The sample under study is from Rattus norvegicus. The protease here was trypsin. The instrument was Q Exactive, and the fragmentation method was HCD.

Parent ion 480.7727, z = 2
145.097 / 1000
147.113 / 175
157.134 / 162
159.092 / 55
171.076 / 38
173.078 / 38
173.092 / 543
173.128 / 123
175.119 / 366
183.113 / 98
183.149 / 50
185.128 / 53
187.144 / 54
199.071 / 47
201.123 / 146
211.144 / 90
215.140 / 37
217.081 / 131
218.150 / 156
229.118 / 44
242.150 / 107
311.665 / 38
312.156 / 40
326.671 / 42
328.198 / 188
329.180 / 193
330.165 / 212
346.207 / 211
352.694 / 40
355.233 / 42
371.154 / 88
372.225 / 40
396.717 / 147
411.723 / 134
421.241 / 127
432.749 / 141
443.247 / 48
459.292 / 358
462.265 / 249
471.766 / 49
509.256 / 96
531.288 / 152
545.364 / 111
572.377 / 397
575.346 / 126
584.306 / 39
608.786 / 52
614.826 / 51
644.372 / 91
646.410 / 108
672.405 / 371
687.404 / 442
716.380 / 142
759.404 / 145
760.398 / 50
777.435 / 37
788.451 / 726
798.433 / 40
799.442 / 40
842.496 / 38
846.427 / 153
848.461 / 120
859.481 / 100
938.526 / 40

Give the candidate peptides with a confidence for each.
TATDLLQAK [0.99]

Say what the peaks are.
{"a2+": 145.097, "y1+": 147.113, "b2+": 173.092, "internal TD-H2O": 199.071, "y2-NH3+": 201.123, "internal TD": 217.081, "y2+": 218.150, "internal DL": 229.118, "internal LQ": 242.150, "internal TDL-H2O": 312.156, "y3-H2O+": 328.198, "y3-NH3+": 329.180, "internal TDL": 330.165, "y3+": 346.207, "internal LLQ": 355.233, "b4-H2O+": 371.154, "y8-H2O++": 421.241, "internal TDLL": 443.247, "y4+": 459.292, "prec-H2O++": 471.766, "y5+": 572.377, "y6+": 687.404, "y7+": 788.451, "y8+": 859.481}

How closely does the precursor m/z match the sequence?
Error +2.2 ppm vs. calculated m/z 480.7717.

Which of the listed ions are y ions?
y1, y2, y3, y4, y5, y6, y7 and y8.

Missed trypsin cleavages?
There are none.